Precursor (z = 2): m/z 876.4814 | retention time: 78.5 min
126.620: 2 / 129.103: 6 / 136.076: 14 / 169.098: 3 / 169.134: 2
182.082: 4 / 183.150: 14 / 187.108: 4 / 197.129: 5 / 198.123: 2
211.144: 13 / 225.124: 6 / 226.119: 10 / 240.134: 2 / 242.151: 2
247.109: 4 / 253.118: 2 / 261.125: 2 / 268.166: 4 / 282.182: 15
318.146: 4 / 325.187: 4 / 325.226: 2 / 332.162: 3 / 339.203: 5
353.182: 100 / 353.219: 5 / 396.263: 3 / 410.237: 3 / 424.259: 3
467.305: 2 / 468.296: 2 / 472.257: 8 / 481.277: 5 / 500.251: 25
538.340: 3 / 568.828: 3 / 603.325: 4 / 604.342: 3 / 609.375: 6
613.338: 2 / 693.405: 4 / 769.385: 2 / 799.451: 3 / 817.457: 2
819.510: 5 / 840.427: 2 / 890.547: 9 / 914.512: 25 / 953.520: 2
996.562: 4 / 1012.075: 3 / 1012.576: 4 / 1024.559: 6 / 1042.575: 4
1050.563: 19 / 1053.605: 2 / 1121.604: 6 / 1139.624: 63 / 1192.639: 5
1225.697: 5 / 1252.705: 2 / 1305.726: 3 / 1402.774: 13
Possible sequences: {"[-17.0265]-QIQFLPQPTLRPYAP": "99%"}
Elemental formula: C84H126N20O21; Theoretical neutral mass: 1750.9406 Da; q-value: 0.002; Order taken from the database: Q1-I2, T9-L10, A14-P15
Annotation: 136.076 Imm-Y, 169.098 y(2)-H2O, 183.150 internal-LP-CO, 187.108 y(2), 197.129 a(2), 198.123 internal-PQ-CO, 211.144 internal-LP, 225.124 b(2), 226.119 internal-PQ, 242.151 internal-IQ, 261.125 internal-PY, 325.187 a(3), 332.162 y(3)-H2O, 339.203 internal-LPQ, 353.182 b(3), 468.296 internal-PTLR, 472.257 a(4), 500.251 b(4), 603.325 y(5), 613.338 b(5), 693.405 internal-PQPTLR, 799.451 y(7)-H2O, 817.457 y(7), 914.512 y(8), 1024.559 y(9)-H2O, 1042.575 y(9), 1121.604 y(10)-H2O, 1139.624 y(10), 1252.705 y(11), 1305.726 b(11), 1402.774 b(12)

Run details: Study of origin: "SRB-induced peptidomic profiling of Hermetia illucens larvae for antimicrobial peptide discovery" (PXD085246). Organism of origin: Hermetia illucens. Conditions of this sample: material: whole larvae; time: fifth-instar larvae, 24 h after challenge; treatment: untreated control; extract: 8 M urea lysate, ultrafiltration filtrate (peptides). A protease was not used on the sample before the peptides were measured. Precursors were fragmented using HCD; instrument: Q Exactive HF-X.